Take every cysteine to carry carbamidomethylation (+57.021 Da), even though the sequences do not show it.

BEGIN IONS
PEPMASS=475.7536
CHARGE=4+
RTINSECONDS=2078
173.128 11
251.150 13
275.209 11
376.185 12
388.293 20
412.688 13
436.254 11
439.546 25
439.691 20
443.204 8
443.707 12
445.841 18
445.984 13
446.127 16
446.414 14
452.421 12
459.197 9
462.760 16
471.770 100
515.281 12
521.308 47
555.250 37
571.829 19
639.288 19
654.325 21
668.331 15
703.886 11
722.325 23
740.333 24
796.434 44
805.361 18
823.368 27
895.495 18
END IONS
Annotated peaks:
  275.209 y2 +KK
  388.293 y3 +I
  436.254 y7++
  471.770 y8++ +A
  521.308 y9++ +V
  571.829 y10++ +T
  703.886 y12++ +YT
  515.281 y13+++ +H
  639.288 b5-H2O
  740.333 b6-H2O
  251.150 internal LH
Best match: ENLHYTTVADRPDIKK, 99%
Modifications: none; Elemental formula: C83H134N24O27; Precursor error: +0.1 ppm; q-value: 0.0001; Observed mass: 1898.985 Da

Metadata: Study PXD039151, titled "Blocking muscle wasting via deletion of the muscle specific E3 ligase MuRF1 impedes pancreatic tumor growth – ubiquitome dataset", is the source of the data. The material is from Mus musculus. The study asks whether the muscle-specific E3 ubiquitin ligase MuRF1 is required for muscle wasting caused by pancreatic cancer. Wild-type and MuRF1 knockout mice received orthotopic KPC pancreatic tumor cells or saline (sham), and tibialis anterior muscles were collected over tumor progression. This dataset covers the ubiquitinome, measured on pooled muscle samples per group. Sample conditions: material: tibialis anterior muscle (pooled); extract: diGly (K-ε-GG) ubiquitin remnant peptide enrichment. The protease used was trypsin. Spectra from Orbitrap Fusion Lumos, fragmentation method HCD.